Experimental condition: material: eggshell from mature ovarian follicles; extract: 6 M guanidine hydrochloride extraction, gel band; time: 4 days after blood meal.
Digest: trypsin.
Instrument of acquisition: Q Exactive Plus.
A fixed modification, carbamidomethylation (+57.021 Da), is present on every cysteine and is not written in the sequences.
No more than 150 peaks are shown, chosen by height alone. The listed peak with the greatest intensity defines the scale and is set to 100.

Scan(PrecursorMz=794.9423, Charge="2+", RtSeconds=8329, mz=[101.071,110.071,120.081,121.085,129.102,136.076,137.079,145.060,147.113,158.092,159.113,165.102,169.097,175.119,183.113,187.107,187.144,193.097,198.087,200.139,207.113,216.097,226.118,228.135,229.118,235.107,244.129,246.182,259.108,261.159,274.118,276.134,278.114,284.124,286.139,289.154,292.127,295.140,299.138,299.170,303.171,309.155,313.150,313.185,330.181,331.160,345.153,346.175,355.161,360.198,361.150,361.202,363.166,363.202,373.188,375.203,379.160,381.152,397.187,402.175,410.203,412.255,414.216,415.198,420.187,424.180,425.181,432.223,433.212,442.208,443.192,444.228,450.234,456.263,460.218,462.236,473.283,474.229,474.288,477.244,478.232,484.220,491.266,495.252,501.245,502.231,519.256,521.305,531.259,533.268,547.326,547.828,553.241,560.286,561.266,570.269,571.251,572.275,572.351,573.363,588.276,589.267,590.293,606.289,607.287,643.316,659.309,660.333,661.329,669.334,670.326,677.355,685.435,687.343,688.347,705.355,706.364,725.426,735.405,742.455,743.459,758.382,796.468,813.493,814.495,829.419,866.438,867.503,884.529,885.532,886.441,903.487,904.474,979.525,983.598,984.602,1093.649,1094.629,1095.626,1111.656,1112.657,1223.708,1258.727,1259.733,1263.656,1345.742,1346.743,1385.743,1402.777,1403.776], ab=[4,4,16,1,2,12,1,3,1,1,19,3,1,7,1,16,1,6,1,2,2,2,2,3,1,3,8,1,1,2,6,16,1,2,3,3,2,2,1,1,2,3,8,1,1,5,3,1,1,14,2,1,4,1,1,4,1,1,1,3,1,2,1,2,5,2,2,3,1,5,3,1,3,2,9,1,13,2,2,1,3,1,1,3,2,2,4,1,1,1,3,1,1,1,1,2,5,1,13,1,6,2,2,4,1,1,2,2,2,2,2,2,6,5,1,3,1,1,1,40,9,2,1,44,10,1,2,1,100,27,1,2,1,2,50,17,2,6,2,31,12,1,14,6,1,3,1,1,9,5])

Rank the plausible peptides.
SVGSFQVAAGLVLGQR
Confidence in the match: 99%

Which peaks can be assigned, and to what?
y9 at 884.529, y10 at 983.598, y8 at 813.493, y7 at 742.455, y11 at 1111.656, y9 13C at 885.532, a2 at 159.113, y10 13C at 984.602, imm F at 120.081, b2 at 187.107, int. FQ at 276.134, y3 at 360.198, y12 at 1258.727, y4 at 473.283, y5 at 572.351, y11 13C at 1112.657, y8 13C at 814.495, y14 at 1402.777, y7 13C at 743.459, b5-H2O at 460.218, b4-H2O at 313.150, b3 at 244.129, y1 at 175.119, b6-H2O at 588.276, y11-NH3 at 1094.629, y6 at 685.435, y12 13C at 1259.733, int. GSF-H2O at 274.118, b4 at 331.160, int. GSFQ at 420.187, y14 13C at 1403.776, b7-H2O at 687.343, b6 at 606.289, imm Q at 101.071, int. SFQ at 363.166, int. FQV at 375.203, a5 at 450.234, b5 at 478.232, int. QV at 228.135, b7 at 705.355, int. SF at 235.107, int. GS at 145.060, int. SFQ-H2O at 345.153, int. GSF at 292.127, int. QV-CO at 200.139, int. SF-CO at 207.113, b8-H2O at 758.382, b3-H2O at 226.118, y11-NH3 13C at 1095.626, y4 13C at 474.288, int. QVA at 299.170, int. SFQV at 462.236, b9-H2O at 829.419, y9-NH3 at 867.503, b7-H2O 13C at 688.347, y3 13C at 361.202, b2-H2O at 169.097, b7 13C at 706.364, int. AAGL at 313.185, y7-NH3 at 725.426, y1-NH3 at 158.092, b10-H2O at 886.441, b6 13C at 607.287, imm F 13C at 121.085, y14-NH3 at 1385.743

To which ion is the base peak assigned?
m/z: 884.529 | Ion: y9 | Description: the last 9 residues (AAGLVLGQR), charge 1+

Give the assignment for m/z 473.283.
For m/z 473.283, the assignment is y4: the last 4 residues (LGQR), charge 1+.

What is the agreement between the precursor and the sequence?
Calculation gives m/z 794.9439, hence an error of -2.0 ppm.

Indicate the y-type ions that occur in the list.
y1, y3, y4, y5, y6, y7, y8, y9, y10, y11, y12 and y14.